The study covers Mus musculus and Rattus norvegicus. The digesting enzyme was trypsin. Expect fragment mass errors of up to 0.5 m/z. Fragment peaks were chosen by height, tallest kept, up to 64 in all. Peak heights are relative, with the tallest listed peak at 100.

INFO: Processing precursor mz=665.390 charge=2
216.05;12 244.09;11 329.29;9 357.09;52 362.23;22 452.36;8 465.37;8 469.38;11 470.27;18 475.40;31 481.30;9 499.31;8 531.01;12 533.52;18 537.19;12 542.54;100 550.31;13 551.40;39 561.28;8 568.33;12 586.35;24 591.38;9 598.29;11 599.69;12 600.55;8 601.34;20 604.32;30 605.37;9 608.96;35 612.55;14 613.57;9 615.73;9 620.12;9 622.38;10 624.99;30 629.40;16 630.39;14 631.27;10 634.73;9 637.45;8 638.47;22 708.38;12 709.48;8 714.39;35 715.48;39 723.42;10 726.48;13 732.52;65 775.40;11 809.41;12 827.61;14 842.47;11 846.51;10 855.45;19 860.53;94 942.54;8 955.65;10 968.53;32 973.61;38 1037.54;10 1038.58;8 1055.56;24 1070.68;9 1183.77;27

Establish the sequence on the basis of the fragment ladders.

Since the precursor at m/z 665.390 has charge 2+, its neutral mass is 1328.765 Da.

y series, read from the C-terminus, starting from water plus a proton (19.018):
y 362.23: +343.21 = a gap, not read here
y 475.40: +113.17 = L/I
y 604.32: +128.92 = E
y 732.52: +128.20 = K/Q
y 860.53: +128.01 = K/Q
y 973.61: +113.08 = L/I
From the end of the y ladder to the whole peptide (MH+): 356.16 = a gap, not read here

The b series is read from the N-terminus and starts from a proton (1.007):
b 357.09: +356.08 = a gap, not read here
b 470.27: +113.18 = L/I
b 598.29: +128.02 = K/Q
b 726.48: +128.19 = K/Q
b 855.45: +128.97 = E
b 968.53: +113.08 = L/I
b 1055.56: +87.03 = S
b 1183.77: +128.21 = K/Q
Interval from the last b ion to the full peptide (MH+ less H2O): 127.99 = K/Q

Combined: (356.08 Da)L(K/Q)(K/Q)ELS(K/Q)(K/Q). These steps give only the mass of each gap. Each L may be isoleucine.

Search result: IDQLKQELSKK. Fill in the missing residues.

356.08: IDQ, 356.170 by calculation
Total: 1328.766 Da calculated, 1328.765 Da from the precursor.

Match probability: 99%
Peak annotations: 357.09 is b3 | 362.23 is y3 | 470.27 is b4 | 475.40 is y4 | 551.40 is y9(2+) | 586.35 is y5-H2O | 598.29 is b5 | 604.32 is y5 | 605.37 is y5 iso1 | 608.96 is y10(2+) | 708.38 is b6-H2O | 726.48 is b6 | 732.52 is y6 | 842.47 is y7-H2O | 855.45 is b7 | 860.53 is y7 | 968.53 is b8 | 973.61 is y8 | 1037.54 is b9-H2O | 1055.56 is b9 | 1183.77 is b10